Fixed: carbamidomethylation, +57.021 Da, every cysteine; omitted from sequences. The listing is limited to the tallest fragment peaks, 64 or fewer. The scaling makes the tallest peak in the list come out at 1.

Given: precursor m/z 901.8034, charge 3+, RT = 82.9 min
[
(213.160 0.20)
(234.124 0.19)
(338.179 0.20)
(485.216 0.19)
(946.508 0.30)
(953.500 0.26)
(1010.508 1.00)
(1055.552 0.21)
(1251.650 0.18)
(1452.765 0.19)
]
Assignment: LDARPTDLATQQAAAAVGQNILM(+15.99)YR, probability 60%
Peaks accounted for: 338.179 y2; 485.216 y3; 1010.508 y8; 1251.650 y11; 953.500 b9; 1452.765 b14; 946.508 y8-CH4SO

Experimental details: The sample comes from Microbacterium sp. Conditions of this sample: strain: HG3. Digested with trypsin. Recorded on Q Exactive HF.